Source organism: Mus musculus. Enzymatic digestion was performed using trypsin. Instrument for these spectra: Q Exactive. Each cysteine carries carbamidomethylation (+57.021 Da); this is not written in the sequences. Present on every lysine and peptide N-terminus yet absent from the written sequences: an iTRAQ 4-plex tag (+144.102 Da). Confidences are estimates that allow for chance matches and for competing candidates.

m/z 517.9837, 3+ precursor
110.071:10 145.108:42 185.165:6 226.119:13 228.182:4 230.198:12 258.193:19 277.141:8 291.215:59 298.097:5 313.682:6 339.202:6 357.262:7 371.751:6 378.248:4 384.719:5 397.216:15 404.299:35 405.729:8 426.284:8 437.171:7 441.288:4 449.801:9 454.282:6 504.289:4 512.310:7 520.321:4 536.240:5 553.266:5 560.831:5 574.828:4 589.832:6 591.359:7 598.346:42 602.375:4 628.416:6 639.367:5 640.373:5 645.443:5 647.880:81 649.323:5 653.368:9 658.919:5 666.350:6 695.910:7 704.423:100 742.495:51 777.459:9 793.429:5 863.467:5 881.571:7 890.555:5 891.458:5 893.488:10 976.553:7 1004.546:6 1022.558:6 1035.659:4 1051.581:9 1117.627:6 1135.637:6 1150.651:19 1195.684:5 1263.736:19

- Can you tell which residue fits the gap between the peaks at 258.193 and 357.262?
  Observed difference: 99.069. Matching residue: valine (V). Residue mass: 99.068.

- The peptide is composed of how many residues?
  The peptide has 10 residues.

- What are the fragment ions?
  y1 = 291.215; y2 = 404.299; y4 = 645.443; y5 = 742.495; y5²⁺ = 371.751; y6²⁺ = 449.801; y7 = 1035.659; y8 = 1195.684; y8²⁺ = 598.346; y9²⁺ = 647.880; b1 = 258.193; b2 = 357.262; b5²⁺ = 405.729; b8²⁺ = 574.828; y4-NH3 = 628.416; y6-NH3 = 881.571; y6-NH3²⁺ = 441.288; y8-NH3²⁺ = 589.832; y9-NH3²⁺ = 639.367; b5-NH3 = 793.429; b5-NH3²⁺ = 397.216; a1 = 230.198; p-NH3³⁺ = 512.310; int(PQ) = 226.119; int(CH) = 298.097; int(PQI) = 339.202; int(VCHR) = 553.266; imm. H = 110.071; whole tag = 145.108

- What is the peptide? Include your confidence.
  IVCHRPQILK (0.99)